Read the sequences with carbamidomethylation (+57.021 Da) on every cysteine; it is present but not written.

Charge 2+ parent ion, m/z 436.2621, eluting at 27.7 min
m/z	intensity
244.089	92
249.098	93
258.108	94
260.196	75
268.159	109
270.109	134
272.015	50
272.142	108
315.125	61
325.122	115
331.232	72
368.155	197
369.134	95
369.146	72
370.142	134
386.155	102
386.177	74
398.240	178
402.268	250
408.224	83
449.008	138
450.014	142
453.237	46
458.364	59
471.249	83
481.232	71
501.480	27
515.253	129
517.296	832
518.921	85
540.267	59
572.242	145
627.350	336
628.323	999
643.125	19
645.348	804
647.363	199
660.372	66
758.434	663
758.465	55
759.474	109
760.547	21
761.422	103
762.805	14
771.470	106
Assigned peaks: 244.089 is QD internal, 258.108 is DAA internal, 260.196 is y2, 315.125 is QDA internal, 331.232 is y3, 402.268 is y4, 453.237 is b4-NH3, 517.296 is y5, 627.350 is y6-H2O, 628.323 is y6-NH3, 645.348 is y6, 758.434 is y7
First choice: LLQDAALK (confidence 0.99)
Modifications: none | Molecular formula: C39H70N10O12 | Error: -9.0 ppm | Share of listed intensity explained: 58% | Bond coverage: 6 of 7 | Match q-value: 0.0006 | Protein match: NLR family pyrin domain containing 8 (NLRP8, E1BL33) | Location: 1003-1010 | Neutral mass: 870.510 Da | Order not shown by the fragments: L7-K8

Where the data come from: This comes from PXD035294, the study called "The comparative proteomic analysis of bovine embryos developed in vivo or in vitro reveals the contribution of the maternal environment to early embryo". Material from Bos taurus was analysed. The sample: material: pool of 4 embryos; time: 8-12 cell stage. Digestion was done with trypsin. Spectra were acquired on timsTOF.